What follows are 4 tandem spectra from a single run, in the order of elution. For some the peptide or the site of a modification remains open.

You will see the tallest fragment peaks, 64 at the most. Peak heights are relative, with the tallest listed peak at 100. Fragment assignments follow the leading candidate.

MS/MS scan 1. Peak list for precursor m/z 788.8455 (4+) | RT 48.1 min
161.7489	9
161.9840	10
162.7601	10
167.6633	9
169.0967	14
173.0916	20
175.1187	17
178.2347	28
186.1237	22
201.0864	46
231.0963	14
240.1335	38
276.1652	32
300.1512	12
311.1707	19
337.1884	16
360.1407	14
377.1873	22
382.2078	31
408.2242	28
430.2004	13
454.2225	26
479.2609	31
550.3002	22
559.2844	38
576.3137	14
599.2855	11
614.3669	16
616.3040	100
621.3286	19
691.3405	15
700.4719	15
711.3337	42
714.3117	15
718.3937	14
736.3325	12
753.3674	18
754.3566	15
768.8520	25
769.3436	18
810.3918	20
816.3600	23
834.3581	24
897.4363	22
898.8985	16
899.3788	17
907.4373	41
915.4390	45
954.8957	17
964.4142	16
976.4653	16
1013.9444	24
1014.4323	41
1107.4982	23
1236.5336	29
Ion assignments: a2 = 173.09, y1 = 175.12, internal GK = 186.12, b2 = 201.09, internal TE = 231.10, y2 = 276.17, b3 = 300.15, internal TEE = 360.14, y7^2 = 377.19, y9^2 = 454.22, y5 = 559.28, y6-NH3 = 599.29, y6 = 616.30, b7-H2O = 711.33, y7-NH3 = 736.33, y7 = 753.37, y8 = 810.39, b8 = 816.36, b9-H2O = 897.44, y9 = 907.44, b9 = 915.44, y10-H3PO4 = 976.47, y11-H3PO4 = 1107.50, y12-H3PO4 = 1236.53
Putative IDs:
- AEVGKDESVITEEMNGKEMS(ph)PGHGPGETR at M+1: 0.98
Elemental formula: C125H204N37O52PS2

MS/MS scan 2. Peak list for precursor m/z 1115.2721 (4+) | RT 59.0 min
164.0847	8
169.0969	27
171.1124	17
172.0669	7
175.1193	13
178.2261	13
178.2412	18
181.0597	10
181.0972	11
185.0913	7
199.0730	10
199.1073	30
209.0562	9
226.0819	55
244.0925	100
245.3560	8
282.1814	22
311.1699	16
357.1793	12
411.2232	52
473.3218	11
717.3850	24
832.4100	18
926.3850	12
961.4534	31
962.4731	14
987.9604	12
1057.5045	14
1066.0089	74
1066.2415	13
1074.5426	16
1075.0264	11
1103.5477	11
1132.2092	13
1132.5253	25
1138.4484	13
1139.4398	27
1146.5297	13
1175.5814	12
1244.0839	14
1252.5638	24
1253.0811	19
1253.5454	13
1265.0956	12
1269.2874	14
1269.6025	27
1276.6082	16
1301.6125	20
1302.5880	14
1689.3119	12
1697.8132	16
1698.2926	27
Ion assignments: internal PA = 169.10, internal PT-CO = 171.11, y1 = 175.12, internal PT-H2O = 181.10, internal PT = 199.11, b2-H2O = 226.08, b2 = 244.09, internal PAL = 282.18, b3 = 357.18, internal PALE = 411.22, y4 = 473.32, y6 = 717.39, y7 = 832.41, y8 = 961.45, y9-NH3 = 1057.50, y9 = 1074.54, y30^3 = 1132.53, y21-H3PO4^2 = 1146.53, y10 = 1175.58, y23-H3PO4^2 = 1252.56, y35^3 = 1301.61, y31-H3PO4^2 = 1697.81, y30^2 = 1698.29
Putative IDs:
- ENIPTPALEPQTTVIHNPDGNKESTES(ph)SNTTIEDEDVKAR at M+1: 0.20
- ENIPTPALEPQTTVIHNPDGNKES(ph)TESSNTTIEDEDVKAR at M+1: 0.20
- ENIPTPALEPQTTVIHNPDGNKESTESS(ph)NTTIEDEDVKAR at M+1: 0.20
- ENIPTPALEPQTTVIHNPDGNKEST(ph)ESSNTTIEDEDVKAR at M+1: 0.15
- none of these: 0.25

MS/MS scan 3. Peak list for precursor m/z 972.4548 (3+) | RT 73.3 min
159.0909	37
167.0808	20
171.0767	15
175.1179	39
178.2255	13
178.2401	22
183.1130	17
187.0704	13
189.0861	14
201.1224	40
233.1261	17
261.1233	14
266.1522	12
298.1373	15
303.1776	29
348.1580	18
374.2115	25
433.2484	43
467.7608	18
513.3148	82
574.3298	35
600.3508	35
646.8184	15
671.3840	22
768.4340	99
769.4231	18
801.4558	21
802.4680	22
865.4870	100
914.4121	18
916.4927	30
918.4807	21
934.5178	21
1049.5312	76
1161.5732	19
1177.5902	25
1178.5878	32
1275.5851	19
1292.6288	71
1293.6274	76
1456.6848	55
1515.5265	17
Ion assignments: imm. W = 159.09, internal TS-H2O = 171.08, y1 = 175.12, internal TS = 189.09, a2 = 201.12, internal PY = 261.12, internal PPA = 266.15, b3-H2O = 298.14, y2 = 303.18, internal SPY = 348.16, y8^2 = 433.25, y9-H3PO4^2 = 467.76, y4 = 513.31, y5 = 600.35, y12-H3PO4^2 = 646.82, y6 = 671.38, y7 = 768.43, y8 = 865.49, y9-H3PO4 = 934.52, y10-H3PO4 = 1049.53, y12-H3PO4 = 1292.63, y12-H3PO4 iso1 = 1293.63
Putative IDs:
- EVSPYFKNSAGGTSVGWDS(ph)PPASPLQR at M+1: 0.90
Elemental formula: C126H189N34O44P

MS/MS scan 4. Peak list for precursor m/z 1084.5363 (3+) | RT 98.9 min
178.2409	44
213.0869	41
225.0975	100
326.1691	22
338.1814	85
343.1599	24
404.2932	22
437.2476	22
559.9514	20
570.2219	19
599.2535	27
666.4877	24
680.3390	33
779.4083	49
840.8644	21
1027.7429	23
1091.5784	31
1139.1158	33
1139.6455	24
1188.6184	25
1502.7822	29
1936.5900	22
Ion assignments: internal PD = 213.09, b2 = 225.10, internal EVP = 326.17, b3 = 338.18, internal VNE = 343.16, b4 = 437.25, b6 = 680.34, b7 = 779.41, y9 = 1091.58
Putative IDs:
- SHLVNEVPVLAS(ph)PDLLS(ph)EVSEMKQDLIK at M+1: 0.55
- none of these: 0.45

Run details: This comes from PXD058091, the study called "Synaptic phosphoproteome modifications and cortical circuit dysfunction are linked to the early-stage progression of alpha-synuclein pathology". Sample species: Mus musculus. The sample: strain: C57; material: sensorimotor cortex homogenate; treatment: alpha-synuclein preformed fibrils; time: 3 months post-injection; extract: phosphopeptide enrichment (PolyMAC). The proteins underwent trypsin digestion. Mass spectrometer Orbitrap Fusion Lumos, fragmentation HCD.